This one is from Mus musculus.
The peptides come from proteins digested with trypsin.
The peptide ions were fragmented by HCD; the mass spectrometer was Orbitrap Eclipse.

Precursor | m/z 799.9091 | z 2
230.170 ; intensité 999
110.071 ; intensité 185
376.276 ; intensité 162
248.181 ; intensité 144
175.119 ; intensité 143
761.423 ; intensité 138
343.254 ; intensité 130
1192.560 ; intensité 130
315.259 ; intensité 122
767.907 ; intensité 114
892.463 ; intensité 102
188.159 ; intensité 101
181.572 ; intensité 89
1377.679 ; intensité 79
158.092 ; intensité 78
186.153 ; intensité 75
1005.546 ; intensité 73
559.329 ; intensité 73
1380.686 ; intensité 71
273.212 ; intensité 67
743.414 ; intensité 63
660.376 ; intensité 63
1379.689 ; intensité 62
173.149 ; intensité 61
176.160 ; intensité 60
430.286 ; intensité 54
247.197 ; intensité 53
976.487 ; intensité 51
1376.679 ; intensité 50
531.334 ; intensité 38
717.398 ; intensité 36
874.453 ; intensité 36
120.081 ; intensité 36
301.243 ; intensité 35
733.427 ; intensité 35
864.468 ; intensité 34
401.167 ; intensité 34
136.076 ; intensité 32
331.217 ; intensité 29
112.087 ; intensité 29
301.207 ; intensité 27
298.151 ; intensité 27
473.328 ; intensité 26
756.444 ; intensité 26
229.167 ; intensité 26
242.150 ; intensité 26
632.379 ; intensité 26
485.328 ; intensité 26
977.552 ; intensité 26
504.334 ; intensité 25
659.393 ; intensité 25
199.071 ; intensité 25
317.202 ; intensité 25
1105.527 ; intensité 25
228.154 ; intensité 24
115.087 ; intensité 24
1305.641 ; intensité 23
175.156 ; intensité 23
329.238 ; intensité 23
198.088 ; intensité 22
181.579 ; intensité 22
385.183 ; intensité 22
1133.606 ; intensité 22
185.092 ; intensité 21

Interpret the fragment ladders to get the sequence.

Since the precursor at m/z 799.9091 has charge 2+, its neutral mass is 1597.804 Da.

b ions read from the N-terminal end; the starting point is a proton (1.007):
b1 343.254: +342.247 = L/I with the terminal +229.16
b2 430.286: +87.032 = S
b3 559.329: +129.043 = E
b4 660.376: +101.047 = T
b5 761.423: +101.047 = T
b6 892.463: +131.040 = M
b7 1005.546: +113.083 = L/I
b8 1133.606: +128.060 = Q
From the last b ion up to MH+ less water: 447.19 = a gap (residues unknown)

Reading, N- to C-terminus: (tmt)-LSETTMLQ[447.19] (unresolved stretches are given as masses). Leu and Ile weigh the same, so both are written L.

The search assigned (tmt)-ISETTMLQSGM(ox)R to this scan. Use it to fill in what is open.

- SGM(ox)R: calculated 447.190, observed 447.19
The peptide's calculated mass is 1597.801 Da.

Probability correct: 0.99
Interpreted peaks:
m/z 112.087: R-NH3 immonium
m/z 158.092: y_1-NH3
m/z 175.119: y_1
m/z 230.170: whole tag
m/z 315.259: a_1
m/z 343.254: b_1
m/z 430.286: b_2
m/z 531.334: a_3
m/z 559.329: b_3
m/z 632.379: a_4
m/z 660.376: b_4
m/z 733.427: a_5
m/z 743.414: b_5-H2O
m/z 761.423: b_5
m/z 767.907: prec-CH4SO++
m/z 864.468: a_6
m/z 874.453: b_6-H2O
m/z 892.463: b_6
m/z 976.487: y_9-CH4SO
m/z 977.552: a_7
m/z 1005.546: b_7
m/z 1105.527: y_10-CH4SO
m/z 1133.606: b_8
m/z 1192.560: y_11-CH4SO